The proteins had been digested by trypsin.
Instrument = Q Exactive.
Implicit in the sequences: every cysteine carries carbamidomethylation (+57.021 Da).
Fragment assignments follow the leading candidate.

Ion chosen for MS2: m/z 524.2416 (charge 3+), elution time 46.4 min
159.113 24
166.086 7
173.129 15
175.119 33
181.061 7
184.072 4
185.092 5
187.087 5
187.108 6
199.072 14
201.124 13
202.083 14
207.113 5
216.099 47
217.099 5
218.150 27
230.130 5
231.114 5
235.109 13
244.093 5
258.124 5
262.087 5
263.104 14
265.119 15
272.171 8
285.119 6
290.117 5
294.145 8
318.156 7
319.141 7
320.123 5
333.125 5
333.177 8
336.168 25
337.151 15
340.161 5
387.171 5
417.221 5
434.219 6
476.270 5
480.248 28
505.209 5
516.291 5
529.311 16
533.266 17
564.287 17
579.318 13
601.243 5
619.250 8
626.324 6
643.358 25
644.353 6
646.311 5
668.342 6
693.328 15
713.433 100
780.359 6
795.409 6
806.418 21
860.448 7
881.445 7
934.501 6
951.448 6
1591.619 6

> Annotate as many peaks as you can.
b2-NH3+ at 199.072 | y2-NH3+ at 201.124 | b2+ at 216.099 | b2+ iso1 at 217.099 | y2+ at 218.150 | int(AAM(+15.99)) at 290.117 | int(AM(+15.99)N) at 333.125 | y3+ at 333.177 | b4-H2O+ at 340.161 | y4+ at 480.248 | b5+ at 505.209 | y5+ at 579.318 | b6-H2O+ at 601.243 | b6+ at 619.250 | y8+ at 881.445

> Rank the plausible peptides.
SQAAM(+15.99)NASNTVFDAK (0.99)

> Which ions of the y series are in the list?
y2, y3, y4, y5 and y8.

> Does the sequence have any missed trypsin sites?
None.

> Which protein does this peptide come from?
Heat shock protein 70 (hsp70, B8C635, Thalassiosira pseudonana), residues 59 to 73.